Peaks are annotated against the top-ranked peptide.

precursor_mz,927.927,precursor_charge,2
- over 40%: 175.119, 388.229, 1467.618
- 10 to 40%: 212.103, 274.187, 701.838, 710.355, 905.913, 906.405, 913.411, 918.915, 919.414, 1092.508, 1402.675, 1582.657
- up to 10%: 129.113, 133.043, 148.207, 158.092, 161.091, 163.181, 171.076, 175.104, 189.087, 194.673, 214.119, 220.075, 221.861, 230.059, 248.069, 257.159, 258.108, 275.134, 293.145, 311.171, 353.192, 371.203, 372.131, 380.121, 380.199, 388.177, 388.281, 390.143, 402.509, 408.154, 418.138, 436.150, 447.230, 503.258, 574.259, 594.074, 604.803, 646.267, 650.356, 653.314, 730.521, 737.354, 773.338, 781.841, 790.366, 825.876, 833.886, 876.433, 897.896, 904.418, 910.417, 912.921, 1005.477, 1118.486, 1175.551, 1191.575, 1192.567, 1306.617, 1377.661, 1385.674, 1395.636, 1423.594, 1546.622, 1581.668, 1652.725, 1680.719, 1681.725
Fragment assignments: 175.12 (y1), 274.19 (y2), 388.23 (y3), 503.26 (y4), 737.35 (y6), 604.80 (y10^2+), 710.36 (y12^2+), 790.37 (y13^2+), 833.89 (y14^2+), 189.09 (b2), 436.15 (b4), 1118.49 (b10), 1467.62 (b13), 1581.67 (b14), 1680.72 (b15), 158.09 (y1-NH3), 257.16 (y2-NH3), 371.20 (y3-NH3), 876.43 (y7-NH3), 1005.48 (y8-NH3), 1092.51 (y9-NH3), 1191.58 (y10-NH3), 653.31 (y11-NH3^2+), 1402.68 (y12-NH3), 701.84 (y12-NH3^2+), 781.84 (y13-NH3^2+), 171.08 (b2-H2O), 258.11 (b3-H2O), 418.14 (b4-H2O), 161.09 (a2), 408.15 (a4), 1652.73 (a15), 918.92 (prec-H2O^2+), 919.41 (prec-NH3^2+), 212.10 (int PN), 214.12 (int NV), 220.08 (int SC(cam)-CO), 230.06 (int SC(cam)-H2O), 248.07 (int SC(cam)), 311.17 (int PNV), 372.13 (int C(cam)PN), 129.11 (R immonium), 133.04 (C(cam) immonium), 1681.73 (b15 isotope)
Potential peptides:
1. TSSC(cam)PNVSERSFDNVR, high
Molecular formula: C74H119N25O29S | Explained intensity: 74% | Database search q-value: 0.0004 | Taxon: Homo sapiens | Precursor neutral mass: 1853.839 Da

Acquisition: Sample: Homo sapiens. Cleavage enzyme: trypsin. For these measurements the instrument was Q Exactive and fragmentation was done by HCD.